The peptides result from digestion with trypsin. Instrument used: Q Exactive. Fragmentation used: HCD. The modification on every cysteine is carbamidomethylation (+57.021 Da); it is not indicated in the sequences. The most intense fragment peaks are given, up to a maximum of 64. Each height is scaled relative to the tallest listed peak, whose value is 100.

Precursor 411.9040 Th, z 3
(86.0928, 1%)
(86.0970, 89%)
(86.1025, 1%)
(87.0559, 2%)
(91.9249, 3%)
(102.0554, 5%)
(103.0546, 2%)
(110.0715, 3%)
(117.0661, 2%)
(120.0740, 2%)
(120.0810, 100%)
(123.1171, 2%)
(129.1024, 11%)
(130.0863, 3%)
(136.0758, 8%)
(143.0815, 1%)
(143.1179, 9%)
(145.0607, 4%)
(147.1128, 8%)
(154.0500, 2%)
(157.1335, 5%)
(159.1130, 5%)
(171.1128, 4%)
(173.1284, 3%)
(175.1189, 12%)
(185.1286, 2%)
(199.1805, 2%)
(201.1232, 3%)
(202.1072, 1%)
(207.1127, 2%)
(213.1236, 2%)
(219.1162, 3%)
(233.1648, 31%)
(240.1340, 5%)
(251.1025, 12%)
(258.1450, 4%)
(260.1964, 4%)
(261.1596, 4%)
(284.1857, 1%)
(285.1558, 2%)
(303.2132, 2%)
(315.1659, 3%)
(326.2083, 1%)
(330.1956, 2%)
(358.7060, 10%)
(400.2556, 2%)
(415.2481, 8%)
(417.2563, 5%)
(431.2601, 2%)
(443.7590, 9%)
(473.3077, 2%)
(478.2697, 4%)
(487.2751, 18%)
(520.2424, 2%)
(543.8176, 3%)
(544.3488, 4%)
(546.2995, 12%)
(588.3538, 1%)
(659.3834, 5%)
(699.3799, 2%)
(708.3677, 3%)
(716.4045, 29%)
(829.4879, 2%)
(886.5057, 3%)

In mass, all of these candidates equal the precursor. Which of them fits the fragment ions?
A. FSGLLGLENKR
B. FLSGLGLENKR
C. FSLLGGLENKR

Option: B; peptide: FLSGLGLENKR. Ion matches (b and y): 11 for A, 15 for B and 11 for C.

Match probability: 99%
Fragment ions: 175.1189 -> y1, 303.2132 -> y2, 417.2563 -> y3, 546.2995 -> y4, 659.3834 -> y5, 330.1956 -> y5 2+, 716.4045 -> y6, 358.7060 -> y6 2+, 829.4879 -> y7, 415.2481 -> y7 2+, 886.5057 -> y8, 443.7590 -> y8 2+, 487.2751 -> y9 2+, 543.8176 -> y10 2+, 261.1596 -> b2, 699.3799 -> y6-NH3, 478.2697 -> y9-H2O 2+, 233.1648 -> a2, 117.0661 -> internal SG-CO, 143.1179 -> internal GL-CO, 145.0607 -> internal SG, 171.1128 -> internal GL, 173.1284 -> internal LS-CO, 201.1232 -> internal LS, 240.1340 -> internal LSG-H2O, 258.1450 -> internal LSG, 315.1659 -> internal SGLG, 86.0970 -> immonium L/I, 87.0559 -> immonium N, 102.0554 -> immonium E, 120.0810 -> immonium F